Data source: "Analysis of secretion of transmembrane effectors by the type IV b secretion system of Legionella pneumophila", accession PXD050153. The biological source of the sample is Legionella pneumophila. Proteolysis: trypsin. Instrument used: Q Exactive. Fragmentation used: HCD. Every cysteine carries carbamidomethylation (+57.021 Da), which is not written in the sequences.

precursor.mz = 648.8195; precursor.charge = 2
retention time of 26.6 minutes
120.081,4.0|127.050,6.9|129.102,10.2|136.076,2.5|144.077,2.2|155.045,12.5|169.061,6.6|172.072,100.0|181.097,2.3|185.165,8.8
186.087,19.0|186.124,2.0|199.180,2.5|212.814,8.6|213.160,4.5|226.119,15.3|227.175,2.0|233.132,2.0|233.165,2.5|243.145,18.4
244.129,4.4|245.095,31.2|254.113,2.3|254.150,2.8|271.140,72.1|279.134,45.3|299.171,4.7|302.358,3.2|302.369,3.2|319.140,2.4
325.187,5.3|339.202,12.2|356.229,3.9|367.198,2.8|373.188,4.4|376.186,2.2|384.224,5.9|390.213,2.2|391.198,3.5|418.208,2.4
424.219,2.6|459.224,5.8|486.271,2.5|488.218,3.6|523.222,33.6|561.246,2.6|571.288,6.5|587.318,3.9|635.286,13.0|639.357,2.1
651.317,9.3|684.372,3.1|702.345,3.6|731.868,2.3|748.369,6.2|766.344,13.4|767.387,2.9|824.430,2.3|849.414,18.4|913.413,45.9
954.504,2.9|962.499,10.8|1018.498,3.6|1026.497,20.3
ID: GNVIFDKPM(+15.99)PY
Assignment confidence: confident, 99%
Competing matches: none in contention
Calculated mass: 1295.6220 Da; Error: +1.9 ppm; Explained intensity: 75%; Backbone bonds with an ion: 7 of 10; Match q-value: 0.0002; Neutral mass: 1295.624 Da; Cleavage: one end was not made by the enzyme; Order not fixed by the main ion series: G1-N2, P8-M9, P10-Y11
Fragment matches:
* 279.134 = y2
* 523.222 = y4
* 651.317 = y5
* 766.344 = y6
* 913.413 = y7
* 1026.497 = y8
* 172.072 = b2
* 271.140 = b3
* 384.224 = b4
* 1018.498 = b9
* 459.224 = y4-CH4SO
* 587.318 = y5-CH4SO
* 702.345 = y6-CH4SO
* 849.414 = y7-CH4SO
* 962.499 = y8-CH4SO
* 155.045 = b2-NH3
* 254.113 = b3-NH3
* 367.198 = b4-NH3
* 954.504 = b9-CH4SO
* 144.077 = a2
* 243.145 = a3
* 356.229 = a4
* 185.165 = VI-CO internal
* 213.160 = VI internal
* 244.129 = DK internal
* 245.095 = PM(+15.99) internal
* 373.188 = KPM(+15.99) internal
* 376.186 = IFD internal
* 391.198 = FDK internal
* 488.218 = DKPM(+15.99) internal
* 120.081 = imm(F)
* 136.076 = imm(Y)